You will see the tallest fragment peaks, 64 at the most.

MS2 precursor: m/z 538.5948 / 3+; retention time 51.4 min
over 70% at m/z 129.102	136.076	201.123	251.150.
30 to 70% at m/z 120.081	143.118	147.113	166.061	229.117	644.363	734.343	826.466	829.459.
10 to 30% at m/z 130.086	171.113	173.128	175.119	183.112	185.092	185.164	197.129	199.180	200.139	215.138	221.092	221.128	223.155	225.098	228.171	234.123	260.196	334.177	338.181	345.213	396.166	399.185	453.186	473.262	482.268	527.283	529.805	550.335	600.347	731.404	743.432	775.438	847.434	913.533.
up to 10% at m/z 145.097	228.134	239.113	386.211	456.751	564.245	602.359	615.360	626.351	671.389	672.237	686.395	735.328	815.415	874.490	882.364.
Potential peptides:
  [Carbamidomethyl]-C[Carbamidomethyl]TTDHISAAGPWLK (0.35)
Observed mass: 1612.763 Da
Interpreted peaks: 129.102 y1-H2O | 130.086 y1-NH3 | 147.113 y1 | 260.196 y2 | 600.347 y5 | 671.389 y6 | 672.237 b5 | 734.343 b13²⁺ | 829.459 y8

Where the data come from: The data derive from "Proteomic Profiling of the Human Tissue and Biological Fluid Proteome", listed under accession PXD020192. Organism: Homo sapiens. Recorded for this sample: material: frontal cortex; clinical group: normal. The proteins were cleaved with trypsin. MS2 spectra: HCD, acquired on Q Exactive HF.